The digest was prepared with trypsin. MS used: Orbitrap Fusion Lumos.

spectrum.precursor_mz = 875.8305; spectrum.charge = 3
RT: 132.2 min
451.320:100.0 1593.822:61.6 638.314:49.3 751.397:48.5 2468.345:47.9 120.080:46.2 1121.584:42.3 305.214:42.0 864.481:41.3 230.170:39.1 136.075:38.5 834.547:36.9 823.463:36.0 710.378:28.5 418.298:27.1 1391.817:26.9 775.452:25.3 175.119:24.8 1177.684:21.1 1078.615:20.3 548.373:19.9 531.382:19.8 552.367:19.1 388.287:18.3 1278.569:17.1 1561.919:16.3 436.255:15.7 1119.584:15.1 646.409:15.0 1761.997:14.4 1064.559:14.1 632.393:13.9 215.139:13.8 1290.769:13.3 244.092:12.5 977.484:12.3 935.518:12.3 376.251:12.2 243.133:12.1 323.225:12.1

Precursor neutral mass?
The expression (m/z − 1.00728) × 3 evaluates to 2624.470 Da.

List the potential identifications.
[+304.2071]-MSDILAEGITIVEDINK[+304.2071]R
Conf.: 99%
Alternative assignments: none

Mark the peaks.
175.119: y_1, 305.214: cleaved tag, 436.255: b_1, 638.314: b_3, 751.397: b_4, 834.547: y_4, 864.481: b_5, 935.518: b_6, 1064.559: b_7, 1078.615: y_6, 1121.584: b_8, 1177.684: y_7, 1290.769: y_8, 1391.817: y_9, 1561.919: y_11, 1761.997: y_13

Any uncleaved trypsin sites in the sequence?
Number missed: 1, directly after K17.

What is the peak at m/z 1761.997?
The m/z 1761.997 peak is y_13, meaning the last 13 residues (AEGITIVEDINKR), charge 1+.